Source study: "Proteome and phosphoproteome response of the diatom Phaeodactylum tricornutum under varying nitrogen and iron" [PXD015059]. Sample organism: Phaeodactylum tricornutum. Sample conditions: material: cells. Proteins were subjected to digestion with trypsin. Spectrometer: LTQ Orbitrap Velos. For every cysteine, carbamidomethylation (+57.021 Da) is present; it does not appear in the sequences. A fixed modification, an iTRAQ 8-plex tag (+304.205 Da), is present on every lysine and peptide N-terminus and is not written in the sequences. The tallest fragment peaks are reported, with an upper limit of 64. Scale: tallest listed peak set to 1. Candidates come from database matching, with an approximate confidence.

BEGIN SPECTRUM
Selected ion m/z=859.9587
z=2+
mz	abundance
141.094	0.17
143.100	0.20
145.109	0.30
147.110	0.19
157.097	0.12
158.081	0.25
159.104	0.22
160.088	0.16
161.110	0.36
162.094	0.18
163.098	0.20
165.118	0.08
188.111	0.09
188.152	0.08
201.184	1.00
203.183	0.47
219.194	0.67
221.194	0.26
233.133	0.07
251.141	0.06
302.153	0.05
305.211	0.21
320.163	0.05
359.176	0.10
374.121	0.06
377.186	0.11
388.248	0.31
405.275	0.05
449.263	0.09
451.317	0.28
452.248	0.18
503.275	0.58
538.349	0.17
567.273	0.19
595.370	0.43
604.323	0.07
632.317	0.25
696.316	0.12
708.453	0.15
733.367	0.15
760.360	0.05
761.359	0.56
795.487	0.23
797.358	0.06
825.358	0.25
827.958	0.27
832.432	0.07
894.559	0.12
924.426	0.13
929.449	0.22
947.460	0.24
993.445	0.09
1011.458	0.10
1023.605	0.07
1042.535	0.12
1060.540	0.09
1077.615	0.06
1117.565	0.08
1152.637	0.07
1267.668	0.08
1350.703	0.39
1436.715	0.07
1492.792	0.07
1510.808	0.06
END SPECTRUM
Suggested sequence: M[+15.9949]DEEVSLGSK (prob. 0.99)
Modified residues: oxidation on M1; Calculated monoisotopic mass: 1717.9018 Da; Error: +0.6 ppm; Bond coverage: 9 of 9; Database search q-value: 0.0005; Protein: Uncharacterized protein (PTTT1_LOCUS30580, A0A8J9X5B4); Protein positions: 205-214; Precursor neutral mass: 1717.903 Da; Stretches of unproven order: none
Interpreted peaks: 503.275 is b2-CH4SO | 761.359 is b4-CH4SO | 595.370 is y3 | 451.317 is y1 | 827.958 is p-CH4SO++ | 632.317 is b3-CH4SO | 825.358 is b4 | 947.460 is b6-CH4SO | 795.487 is y5 | 305.211 is cleaved tag | 567.273 is b2 | 452.248 is b1 | 538.349 is y2 | 708.453 is y4 | 924.426 is b5 | 696.316 is b3 | 894.559 is y6 | 1011.458 is b6 | 993.445 is b6-H2O | 1060.540 is b7-CH4SO | 1117.565 is b8-CH4SO | 1267.668 is y9 | 1152.637 is y8 | 1023.605 is y7 | 797.358 is a4 | 374.121 is int. DEE